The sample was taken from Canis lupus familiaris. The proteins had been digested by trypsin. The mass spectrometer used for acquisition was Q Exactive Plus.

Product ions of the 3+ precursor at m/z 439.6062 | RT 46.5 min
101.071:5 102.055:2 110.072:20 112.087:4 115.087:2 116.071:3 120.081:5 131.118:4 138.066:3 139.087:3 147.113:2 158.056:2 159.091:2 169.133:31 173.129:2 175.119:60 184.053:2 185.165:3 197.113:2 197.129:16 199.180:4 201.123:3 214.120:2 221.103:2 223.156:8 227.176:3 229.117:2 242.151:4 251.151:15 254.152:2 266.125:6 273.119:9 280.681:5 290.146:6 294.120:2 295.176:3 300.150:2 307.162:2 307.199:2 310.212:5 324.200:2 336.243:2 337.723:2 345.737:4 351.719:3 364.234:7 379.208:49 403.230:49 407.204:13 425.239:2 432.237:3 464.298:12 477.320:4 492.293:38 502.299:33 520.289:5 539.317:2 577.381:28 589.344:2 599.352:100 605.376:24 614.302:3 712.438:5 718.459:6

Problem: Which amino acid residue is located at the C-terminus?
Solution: Arginine (R)

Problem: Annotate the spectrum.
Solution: 599.352 y5, 175.119 y1, 403.230 y3, 379.208 b3, 492.293 b4, 502.299 y4, 169.133 int. PV-CO, 577.381 a5, 605.376 b5, 110.072 imm(H), 197.129 int. PV, 251.151 int. HL, 464.298 a4, 273.119 y2-NH3, 223.156 int. HL-CO, 364.234 int. HLI, 718.459 b6, 290.146 y2, 266.125 int. QH, 310.212 int. LPV, 101.071 imm(Q), 712.438 y6, 242.151 b2, 477.320 int. HLIL, 112.087 imm(R-NH3), 199.180 int. LI-CO, 201.123 int. LD-CO, 227.176 int. LI, 425.239 int. PVLD, 229.117 int. LD

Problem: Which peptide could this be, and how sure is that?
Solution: {"LQHLILPVLDR": "99%"}

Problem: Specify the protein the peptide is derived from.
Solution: Complement factor D (CFD, A0A8C0S7R6), residues 328 to 338 (not unique: other genes encoding it, 1).